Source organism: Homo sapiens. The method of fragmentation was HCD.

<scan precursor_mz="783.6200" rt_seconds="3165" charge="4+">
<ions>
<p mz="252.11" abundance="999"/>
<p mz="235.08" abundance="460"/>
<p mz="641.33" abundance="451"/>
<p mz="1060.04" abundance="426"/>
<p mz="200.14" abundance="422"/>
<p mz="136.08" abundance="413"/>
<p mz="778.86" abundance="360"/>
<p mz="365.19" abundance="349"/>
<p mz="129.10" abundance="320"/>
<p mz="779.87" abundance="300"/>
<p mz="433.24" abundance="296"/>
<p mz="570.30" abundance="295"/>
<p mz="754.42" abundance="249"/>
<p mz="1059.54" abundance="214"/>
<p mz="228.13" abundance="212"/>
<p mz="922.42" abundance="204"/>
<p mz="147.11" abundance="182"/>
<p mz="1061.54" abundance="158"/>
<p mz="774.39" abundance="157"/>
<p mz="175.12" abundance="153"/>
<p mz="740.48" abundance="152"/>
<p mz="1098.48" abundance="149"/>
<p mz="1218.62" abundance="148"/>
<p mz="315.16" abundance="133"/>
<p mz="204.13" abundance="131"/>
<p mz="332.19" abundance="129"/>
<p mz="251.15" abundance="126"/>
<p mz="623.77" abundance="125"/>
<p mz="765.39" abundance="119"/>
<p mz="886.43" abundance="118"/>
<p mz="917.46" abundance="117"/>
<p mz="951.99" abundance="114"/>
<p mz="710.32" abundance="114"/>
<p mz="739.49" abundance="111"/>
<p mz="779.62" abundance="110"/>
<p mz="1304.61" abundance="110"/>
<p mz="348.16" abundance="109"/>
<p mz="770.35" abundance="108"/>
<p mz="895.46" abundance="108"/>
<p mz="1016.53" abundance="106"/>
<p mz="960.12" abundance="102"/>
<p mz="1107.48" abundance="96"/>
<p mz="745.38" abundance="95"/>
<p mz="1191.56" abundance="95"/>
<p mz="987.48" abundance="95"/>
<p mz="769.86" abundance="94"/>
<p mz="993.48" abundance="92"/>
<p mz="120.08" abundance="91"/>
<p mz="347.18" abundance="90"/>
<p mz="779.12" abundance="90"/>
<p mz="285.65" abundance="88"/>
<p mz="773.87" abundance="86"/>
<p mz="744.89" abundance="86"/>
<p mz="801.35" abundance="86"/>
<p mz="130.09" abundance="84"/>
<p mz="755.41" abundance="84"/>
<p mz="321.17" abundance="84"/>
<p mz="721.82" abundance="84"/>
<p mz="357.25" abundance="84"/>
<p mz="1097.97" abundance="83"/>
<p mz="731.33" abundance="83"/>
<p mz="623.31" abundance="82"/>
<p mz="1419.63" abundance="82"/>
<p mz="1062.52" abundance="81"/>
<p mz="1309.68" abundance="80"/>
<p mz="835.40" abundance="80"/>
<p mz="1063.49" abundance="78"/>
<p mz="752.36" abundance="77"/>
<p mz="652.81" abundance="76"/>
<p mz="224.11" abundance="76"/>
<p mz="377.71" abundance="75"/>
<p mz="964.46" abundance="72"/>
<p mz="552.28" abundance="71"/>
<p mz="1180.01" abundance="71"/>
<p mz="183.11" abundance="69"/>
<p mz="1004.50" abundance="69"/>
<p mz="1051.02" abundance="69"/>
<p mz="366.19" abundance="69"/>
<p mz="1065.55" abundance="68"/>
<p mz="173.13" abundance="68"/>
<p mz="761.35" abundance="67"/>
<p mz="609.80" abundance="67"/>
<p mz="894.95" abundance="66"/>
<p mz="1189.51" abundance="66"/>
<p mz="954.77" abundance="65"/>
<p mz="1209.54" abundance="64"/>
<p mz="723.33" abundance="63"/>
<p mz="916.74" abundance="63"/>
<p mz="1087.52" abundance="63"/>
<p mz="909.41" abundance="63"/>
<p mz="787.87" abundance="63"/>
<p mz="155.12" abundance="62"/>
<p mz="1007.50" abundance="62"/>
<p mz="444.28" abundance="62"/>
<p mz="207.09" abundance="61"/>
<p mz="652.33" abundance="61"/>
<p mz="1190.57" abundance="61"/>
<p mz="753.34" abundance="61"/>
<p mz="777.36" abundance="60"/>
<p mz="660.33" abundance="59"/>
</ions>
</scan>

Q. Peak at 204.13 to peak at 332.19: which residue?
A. The gap amounts to 128.06; the matching residue is glutamine (Q) at residue mass 128.06.

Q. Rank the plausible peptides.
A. HLGSYEC[Carbamidomethyl]KLC[Carbamidomethyl]LTLHN[Deamidated]NEGSYLAHTQGK
Estimated probability: 0.90
Alternative assignments: HLGSYEC[Carbamidomethyl]KLC[Carbamidomethyl]LTLHNN[Deamidated]EGSYLAHTQGK 0.10

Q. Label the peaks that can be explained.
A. 129.10 -> y1-H2O; 130.09 -> y1-NH3; 136.08 -> Imm-Y; 147.11 -> y1; 204.13 -> y2; 251.15 -> b2; 285.65 -> y5^2; 315.16 -> y3-NH3; 321.17 -> y6^2; 332.19 -> y3; 377.71 -> y7^2; 433.24 -> y4; 552.28 -> y5-H2O; 570.30 -> y5; 623.31 -> y6-H2O; 641.33 -> y6; 652.81 -> y12^2; 710.32 -> y13^2; 723.33 -> b12-NH3^2; 754.42 -> y7; 769.86 -> y14-H2O^2; 770.35 -> y14-NH3^2; 778.86 -> y14^2; 779.12 -> precursor-H2O^4; 779.87 -> b13-NH3^2; 835.40 -> y15^2; 987.48 -> y9-NH3; 1004.50 -> y9; 1061.54 -> y10; 1189.51 -> b20^2; 1190.57 -> y11; 1304.61 -> y12; 1419.63 -> y13

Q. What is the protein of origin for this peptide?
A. Splicing factor 3A subunit 2 (SF3A2, Q15428), residues 50 to 76.